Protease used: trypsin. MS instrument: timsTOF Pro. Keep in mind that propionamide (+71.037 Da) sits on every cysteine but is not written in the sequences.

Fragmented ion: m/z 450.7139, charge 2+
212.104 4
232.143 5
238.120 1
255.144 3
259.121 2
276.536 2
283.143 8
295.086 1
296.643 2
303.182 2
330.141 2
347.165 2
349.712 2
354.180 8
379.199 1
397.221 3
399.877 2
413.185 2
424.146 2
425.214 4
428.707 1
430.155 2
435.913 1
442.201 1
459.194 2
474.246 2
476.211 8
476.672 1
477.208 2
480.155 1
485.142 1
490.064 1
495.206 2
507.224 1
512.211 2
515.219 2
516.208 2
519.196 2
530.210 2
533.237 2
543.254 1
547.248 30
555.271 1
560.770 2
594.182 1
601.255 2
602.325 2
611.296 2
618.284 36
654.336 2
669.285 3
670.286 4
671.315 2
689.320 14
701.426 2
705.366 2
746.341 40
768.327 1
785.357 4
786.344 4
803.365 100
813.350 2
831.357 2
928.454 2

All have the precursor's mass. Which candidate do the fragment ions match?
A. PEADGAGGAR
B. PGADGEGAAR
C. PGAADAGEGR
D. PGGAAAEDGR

PGGAAAEDGR, choice D. In terms of matched b and y ions, the counts are 2 for A, 2 for B, 4 for C and 13 for D.

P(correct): 99%
Annotated peaks: y2 232.143; y3 347.165; y4 476.211; y5 547.248; y6 618.284; y7 689.320; y8 746.341; y9 803.365; b3 212.104; b4 283.143; b5 354.180; b6 425.214; b8 669.285; y3-NH3 330.141; y6-NH3 601.255; y7-H2O 671.315; y9-H2O 785.357; y9-NH3 786.344; a4 255.144; a6 397.221; p-NH3++ 442.201